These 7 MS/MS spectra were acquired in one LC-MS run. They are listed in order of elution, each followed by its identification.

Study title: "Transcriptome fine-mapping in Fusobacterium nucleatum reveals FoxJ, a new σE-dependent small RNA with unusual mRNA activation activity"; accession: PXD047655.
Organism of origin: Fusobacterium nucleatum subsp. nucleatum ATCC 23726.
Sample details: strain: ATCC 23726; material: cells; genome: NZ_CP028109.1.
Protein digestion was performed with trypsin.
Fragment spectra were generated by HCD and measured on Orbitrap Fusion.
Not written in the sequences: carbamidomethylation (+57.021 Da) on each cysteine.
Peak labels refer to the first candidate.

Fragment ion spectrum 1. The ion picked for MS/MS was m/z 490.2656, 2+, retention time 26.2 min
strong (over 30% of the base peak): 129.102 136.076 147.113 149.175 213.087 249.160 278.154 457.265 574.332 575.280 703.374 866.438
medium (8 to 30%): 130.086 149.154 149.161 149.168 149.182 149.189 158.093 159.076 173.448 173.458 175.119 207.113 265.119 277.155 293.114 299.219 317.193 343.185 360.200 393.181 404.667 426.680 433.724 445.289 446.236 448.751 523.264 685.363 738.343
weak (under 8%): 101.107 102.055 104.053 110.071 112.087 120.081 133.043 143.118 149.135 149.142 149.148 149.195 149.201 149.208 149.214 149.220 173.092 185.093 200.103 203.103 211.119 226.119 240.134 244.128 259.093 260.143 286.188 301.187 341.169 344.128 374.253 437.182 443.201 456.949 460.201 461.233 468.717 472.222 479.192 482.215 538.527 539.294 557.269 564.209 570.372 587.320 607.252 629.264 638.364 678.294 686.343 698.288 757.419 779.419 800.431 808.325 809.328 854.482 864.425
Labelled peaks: 147.113: y1, 374.253: y3, 445.289: y4, 574.332: y5, 703.374: y6, 866.438: y7, 433.724: y7^2, 277.155: b2, 129.102: y1-H2O, 130.086: y1-NH3, 286.188: y2-NH3, 685.363: y6-H2O, 686.343: y6-NH3, 343.185: y6-H2O^2, 249.160: a2, 101.107: K immonium, 102.055: E immonium, 112.087: R-NH3 immonium, 136.076: Y immonium
Best candidate: IYEEAARK (0.99)
Theoretical neutral mass: 978.5134 Da
Error: +3.3 ppm

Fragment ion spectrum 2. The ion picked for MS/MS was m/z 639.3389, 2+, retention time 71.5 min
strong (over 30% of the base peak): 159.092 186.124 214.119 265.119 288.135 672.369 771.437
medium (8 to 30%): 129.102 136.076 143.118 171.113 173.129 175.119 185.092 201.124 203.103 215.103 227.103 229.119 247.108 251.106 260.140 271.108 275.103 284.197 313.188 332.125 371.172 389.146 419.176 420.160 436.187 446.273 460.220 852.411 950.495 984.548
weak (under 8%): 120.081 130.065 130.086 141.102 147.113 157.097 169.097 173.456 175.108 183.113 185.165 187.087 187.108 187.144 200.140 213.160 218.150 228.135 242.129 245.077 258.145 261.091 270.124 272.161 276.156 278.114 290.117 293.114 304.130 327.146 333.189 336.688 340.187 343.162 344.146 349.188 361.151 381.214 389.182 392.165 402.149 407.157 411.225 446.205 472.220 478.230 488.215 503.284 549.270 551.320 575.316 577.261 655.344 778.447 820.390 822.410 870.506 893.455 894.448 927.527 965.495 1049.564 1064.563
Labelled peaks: 147.113: y1, 276.156: y2, 503.284: y4, 852.411: y7, 965.495: y8, 1064.563: y9, 214.119: b2, 313.188: b3, 129.102: y1-H2O, 130.086: y1-NH3, 258.145: y2-H2O, 186.124: a2, 136.076: Y immonium
Best candidate: NVVLGYENIEK (0.90)
Theoretical neutral mass: 1276.6663 Da
Error: -2.4 ppm

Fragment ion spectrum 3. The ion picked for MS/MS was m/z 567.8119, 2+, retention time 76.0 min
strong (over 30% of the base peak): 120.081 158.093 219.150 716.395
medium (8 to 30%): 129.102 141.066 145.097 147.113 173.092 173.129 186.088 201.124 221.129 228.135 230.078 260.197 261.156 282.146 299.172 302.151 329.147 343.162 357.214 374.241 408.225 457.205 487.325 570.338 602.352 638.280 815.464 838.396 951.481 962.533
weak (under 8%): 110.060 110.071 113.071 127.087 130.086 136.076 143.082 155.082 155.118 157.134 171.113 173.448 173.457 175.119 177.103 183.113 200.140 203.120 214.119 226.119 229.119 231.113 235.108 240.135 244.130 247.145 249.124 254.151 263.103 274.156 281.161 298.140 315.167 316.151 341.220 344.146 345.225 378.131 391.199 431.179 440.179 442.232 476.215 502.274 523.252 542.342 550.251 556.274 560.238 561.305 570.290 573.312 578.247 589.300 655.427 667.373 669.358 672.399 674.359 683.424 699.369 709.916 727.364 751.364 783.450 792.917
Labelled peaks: 147.113: y1, 260.197: y2, 374.241: y3, 487.325: y4, 602.352: y5, 716.395: y6, 815.464: y7, 962.533: y8, 173.092: b2, 129.102: y1-H2O, 130.086: y1-NH3, 357.214: y3-NH3, 699.369: y6-NH3, 155.082: b2-H2O, 302.151: b3-H2O, 145.097: a2, 329.147: internal VND, 341.220: internal INL, 343.162: internal NDI, 442.232: internal VNDI, 457.205: internal NDIN, 476.215: internal FVND, 120.081: F immonium
Best candidate: ATFVNDINLK (0.99)
Theoretical neutral mass: 1133.6081 Da
Error: +1.0 ppm
Probable co-eluting peptide: NALSLDDFNK/2 at m/z 568.78, with 186.088: b2, 261.156: y2, 299.172: b3, 408.225: y3, 523.252: y4, 638.280: y5, 751.364: y6, 838.396: y7, 951.481: y8

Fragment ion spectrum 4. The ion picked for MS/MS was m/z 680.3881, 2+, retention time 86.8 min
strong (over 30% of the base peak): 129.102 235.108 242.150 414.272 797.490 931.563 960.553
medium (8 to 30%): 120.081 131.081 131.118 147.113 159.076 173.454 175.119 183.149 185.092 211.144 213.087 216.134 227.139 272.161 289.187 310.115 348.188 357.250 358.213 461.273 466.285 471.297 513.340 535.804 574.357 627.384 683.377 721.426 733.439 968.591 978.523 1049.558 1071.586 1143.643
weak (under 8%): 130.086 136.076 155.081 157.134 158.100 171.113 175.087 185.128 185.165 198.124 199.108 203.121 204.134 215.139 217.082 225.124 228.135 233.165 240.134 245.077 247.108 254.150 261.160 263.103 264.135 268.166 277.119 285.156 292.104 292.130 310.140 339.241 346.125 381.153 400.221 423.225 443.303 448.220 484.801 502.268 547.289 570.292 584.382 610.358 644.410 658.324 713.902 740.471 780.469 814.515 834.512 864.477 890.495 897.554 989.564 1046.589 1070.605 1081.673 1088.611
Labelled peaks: 147.113: y1, 357.250: y3, 414.272: y4, 513.340: y5, 627.384: y6, 740.471: y7, 797.490: y8, 960.553: y9, 1088.611: y10, 159.076: b2, 272.161: b3, 400.221: b4, 129.102: y1-H2O, 130.086: y1-NH3, 339.241: y3-H2O, 610.358: y6-NH3, 780.469: y8-NH3, 1071.586: y10-NH3, 254.150: b3-H2O, 131.081: a2, 268.166: internal GPL, 285.156: internal GLN, 448.220: internal YGLN, 136.076: Y immonium
Best candidate: SALQYGLNVGPLK (0.99)
Theoretical neutral mass: 1358.7558 Da
Error: +4.3 ppm
Probable co-eluting peptide: SKPDPLFLIGSGK/2 at m/z 679.89, with 204.134: y2, 216.134: b2, 348.188: y4, 461.273: y5, 574.357: y6, 721.426: y7, 834.512: y8, 931.563: y9, 1046.589: y10, 1143.643: y11

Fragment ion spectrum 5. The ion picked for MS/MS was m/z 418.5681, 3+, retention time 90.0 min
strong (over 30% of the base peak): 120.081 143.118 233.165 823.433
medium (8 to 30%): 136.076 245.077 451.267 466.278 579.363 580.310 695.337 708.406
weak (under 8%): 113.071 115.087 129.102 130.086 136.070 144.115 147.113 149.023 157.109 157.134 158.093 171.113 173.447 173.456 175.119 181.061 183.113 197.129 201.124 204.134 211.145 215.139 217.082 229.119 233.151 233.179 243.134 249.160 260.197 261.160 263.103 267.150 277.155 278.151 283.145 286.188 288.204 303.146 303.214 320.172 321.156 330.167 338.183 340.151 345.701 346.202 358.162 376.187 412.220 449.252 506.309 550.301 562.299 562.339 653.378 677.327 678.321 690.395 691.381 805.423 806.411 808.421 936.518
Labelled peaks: 147.113: y1, 303.214: y2, 466.278: y3, 579.363: y4, 708.406: y5, 823.433: y6, 412.220: y6^2, 936.518: y7, 171.113: b2, 129.102: y1-H2O, 130.086: y1-NH3, 286.188: y2-NH3, 449.252: y3-NH3, 562.339: y4-NH3, 690.395: y5-H2O, 691.381: y5-NH3, 345.701: y5-H2O^2, 805.423: y6-H2O, 806.411: y6-NH3, 143.118: a2, 201.124: internal ID-CO, 215.139: internal EL-CO, 217.082: internal DE-CO, 229.119: internal ID, 233.165: internal LF-CO, 243.134: internal EL, 245.077: internal DE, 249.160: internal LY-CO, 261.160: internal LF, 277.155: internal LY, 320.172: internal YR, 340.151: internal IDE-H2O, 358.162: internal IDE, 376.187: internal FID, 562.299: internal ELYR, 120.081: F immonium, 136.076: Y immonium
Best candidate: GLFIDELYRK (0.99)
Theoretical neutral mass: 1252.6816 Da
Error: +0.7 ppm

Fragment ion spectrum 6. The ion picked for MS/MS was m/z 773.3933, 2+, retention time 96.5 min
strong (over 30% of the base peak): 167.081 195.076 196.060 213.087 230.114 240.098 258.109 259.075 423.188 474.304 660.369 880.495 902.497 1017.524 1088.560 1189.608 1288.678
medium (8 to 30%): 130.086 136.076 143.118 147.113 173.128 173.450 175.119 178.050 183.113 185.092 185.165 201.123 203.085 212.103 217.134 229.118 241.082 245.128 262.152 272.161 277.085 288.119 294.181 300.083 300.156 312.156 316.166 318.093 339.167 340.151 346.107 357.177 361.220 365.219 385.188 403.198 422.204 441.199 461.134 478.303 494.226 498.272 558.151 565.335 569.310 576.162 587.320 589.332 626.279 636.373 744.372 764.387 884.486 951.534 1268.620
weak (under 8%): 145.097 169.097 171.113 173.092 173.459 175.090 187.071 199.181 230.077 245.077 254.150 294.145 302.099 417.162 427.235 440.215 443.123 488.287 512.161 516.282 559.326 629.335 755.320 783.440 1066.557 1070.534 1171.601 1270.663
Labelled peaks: 175.119: y1, 262.152: y2, 361.220: y3, 474.304: y4, 589.332: y5, 660.369: y6, 902.497: y8, 1017.524: y9, 1088.560: y10, 1189.608: y11, 1288.678: y12, 258.109: b2, 357.177: b3, 245.128: y2-NH3, 884.486: y8-H2O, 1171.601: y11-H2O, 1270.663: y12-H2O, 240.098: b2-H2O, 241.082: b2-NH3, 339.167: b3-H2O, 340.151: b3-NH3, 440.215: b4-H2O, 441.199: b4-NH3, 626.279: b6-H2O, 755.320: b7-H2O, 230.114: a2, 764.387: parent-H2O^2, 145.097: internal TA-CO, 173.092: internal TA, 173.128: internal VT-CO, 183.113: internal VT-H2O, 187.071: internal AD, 201.123: internal VT, 229.118: internal EV, 245.077: internal DE, 254.150: internal VTA-H2O, 272.161: internal VTA, 288.119: internal TAD, 300.156: internal IAD, 417.162: internal TADE
Best candidate: QEVTADEIADIVSR (0.99)
Theoretical neutral mass: 1544.7682 Da
Error: +2.5 ppm
Probable co-eluting peptide: EM(ox)SDDAPFASLAFK/2 at m/z 772.85, with 147.113: y1, 277.085: b2, 294.181: y2, 365.219: y3, 478.303: y4, 565.335: y5, 636.373: y6, 783.440: y7, 880.495: y8, 951.534: y9, 1066.557: y10, 1268.620: y12

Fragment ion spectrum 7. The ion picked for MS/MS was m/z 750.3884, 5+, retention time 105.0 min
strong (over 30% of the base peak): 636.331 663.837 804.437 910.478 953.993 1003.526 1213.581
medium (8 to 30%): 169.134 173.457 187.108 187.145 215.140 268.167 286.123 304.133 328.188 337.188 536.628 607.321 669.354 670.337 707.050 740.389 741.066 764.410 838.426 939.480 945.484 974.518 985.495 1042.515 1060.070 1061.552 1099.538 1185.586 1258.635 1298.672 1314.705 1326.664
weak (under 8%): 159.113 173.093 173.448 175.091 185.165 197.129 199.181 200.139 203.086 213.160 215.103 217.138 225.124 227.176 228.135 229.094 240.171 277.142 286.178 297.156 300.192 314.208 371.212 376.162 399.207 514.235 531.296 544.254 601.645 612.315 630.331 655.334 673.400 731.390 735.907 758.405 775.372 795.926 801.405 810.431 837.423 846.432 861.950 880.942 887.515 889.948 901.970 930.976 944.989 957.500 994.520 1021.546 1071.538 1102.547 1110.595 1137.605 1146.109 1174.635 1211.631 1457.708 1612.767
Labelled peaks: 531.296: y5, 887.515: y8, 1314.705: y12, 735.907: y13^2, 804.437: y14^2, 536.628: y14^3, 861.950: y15^2, 910.478: y16^2, 607.321: y16^3, 953.993: y17^2, 636.331: y17^3, 1003.526: y18^2, 669.354: y18^3, 1060.070: y19^2, 707.050: y19^3, 1110.595: y20^2, 1146.109: y21^2, 764.410: y21^3, 1211.631: y22^2, 994.520: y28^3, 225.124: b2, 514.235: b5, 670.337: b6, 838.426: b8, 985.495: b9, 1042.515: b10, 1099.538: b11, 1213.581: b12, 1326.664: b13, 663.837: b13^2, 1457.708: b14, 795.926: y14-NH3^2, 901.970: y16-NH3^2, 944.989: y17-H2O^2, 945.484: y17-NH3^2, 1137.605: y21-NH3^2, 1612.767: b16-NH3, 197.129: a2, 810.431: a8, 957.500: a9, 1071.538: a11, 1185.586: a12, 1298.672: a13, 159.113: internal VS-CO, 173.093: internal AT, 175.091: internal MA-CO, 185.165: internal IV-CO, 187.108: internal VS, 187.145: internal TI-CO, 200.139: internal NL-CO, 203.086: internal MA, 213.160: internal IV, 215.140: internal TI, 228.135: internal NL, 229.094: internal GGN, 268.167: internal ATI-H2O, 286.123: internal MAT-H2O, 286.178: internal ATI, 300.192: internal IVS, 304.133: internal MAT, 314.208: internal TIV, 376.162: internal FGGN, 544.254: internal PAFGGN
Best candidate: (pyro)-QLGMTRPAFGGNLMATIVSPDHRPQMATVRPGVMK (0.99)
Theoretical neutral mass: 3746.8994 Da
Error: +1.7 ppm